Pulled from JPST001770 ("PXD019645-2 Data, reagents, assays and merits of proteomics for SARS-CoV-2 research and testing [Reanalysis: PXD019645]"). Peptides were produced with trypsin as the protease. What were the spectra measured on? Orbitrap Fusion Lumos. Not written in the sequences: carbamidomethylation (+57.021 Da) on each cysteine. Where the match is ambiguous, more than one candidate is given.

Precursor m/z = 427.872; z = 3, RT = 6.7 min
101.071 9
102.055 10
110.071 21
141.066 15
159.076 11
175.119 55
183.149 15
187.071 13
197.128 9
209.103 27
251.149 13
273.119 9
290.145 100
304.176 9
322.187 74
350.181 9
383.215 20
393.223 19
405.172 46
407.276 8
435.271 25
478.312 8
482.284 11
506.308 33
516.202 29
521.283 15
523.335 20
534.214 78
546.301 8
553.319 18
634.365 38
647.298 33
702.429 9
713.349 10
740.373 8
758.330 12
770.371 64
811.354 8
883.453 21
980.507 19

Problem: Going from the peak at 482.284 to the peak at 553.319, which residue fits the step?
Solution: The match is alanine (A): gap 71.035, residue mass 71.037.

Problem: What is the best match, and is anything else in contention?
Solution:
* ADDPLGCAVAHR	secure

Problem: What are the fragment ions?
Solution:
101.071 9 ?
102.055 10 ?
110.071 21 immonium H
141.066 15 ?
159.076 11 a2
175.119 55 y1
183.149 15 ?
187.071 13 b2
197.128 9 ?
209.103 27 ?
251.149 13 ?
273.119 9 ?
290.145 100 ?
304.176 9 ?
322.187 74 ?
350.181 9 ?
383.215 20 y3
393.223 19 ?
405.172 46 ?
407.276 8 ?
435.271 25 ?
478.312 8 ?
482.284 11 y4
506.308 33 ?
516.202 29 ?
521.283 15 ?
523.335 20 ?
534.214 78 ?
546.301 8 ?
553.319 18 y5
634.365 38 ?
647.298 33 ?
702.429 9 ?
713.349 10 y6
740.373 8 ?
758.330 12 ?
770.371 64 y7
811.354 8 ?
883.453 21 y8
980.507 19 y9

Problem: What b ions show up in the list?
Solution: b2.

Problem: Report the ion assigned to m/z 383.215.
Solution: The peak at m/z 383.215 is assigned to y3, which represents the last 3 residues (AHR), charge 1+.